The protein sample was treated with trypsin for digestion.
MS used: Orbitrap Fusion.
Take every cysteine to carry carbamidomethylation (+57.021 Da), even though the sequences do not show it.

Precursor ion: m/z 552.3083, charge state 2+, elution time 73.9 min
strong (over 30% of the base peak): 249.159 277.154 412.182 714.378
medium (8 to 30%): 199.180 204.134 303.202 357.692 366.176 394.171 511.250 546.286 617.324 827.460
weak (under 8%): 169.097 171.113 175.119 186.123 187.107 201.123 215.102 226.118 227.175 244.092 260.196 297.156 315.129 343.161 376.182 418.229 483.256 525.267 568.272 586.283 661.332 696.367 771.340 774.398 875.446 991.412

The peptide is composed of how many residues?
11 residues.

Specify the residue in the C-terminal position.
Lysine (K)

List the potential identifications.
{"LYIPAGADVGK": 0.99}

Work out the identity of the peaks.
y2 204.134 | y3 303.202 | y4 418.229 | y6 546.286 | y7 617.324 | y8 714.378 | y8^2 357.692 | y9 827.460 | b2 277.154 | y2-H2O 186.123 | y2-NH3 187.107 | y8-H2O 696.367 | a2 249.159 | internal-PA 169.097 | internal-DV 215.102 | internal-PAG 226.118 | internal-GAD 244.092 | internal-PAGA 297.156 | internal-AGAD 315.129 | internal-GADV 343.161 | internal-PAGAD 412.182 | internal-PAGADV 511.250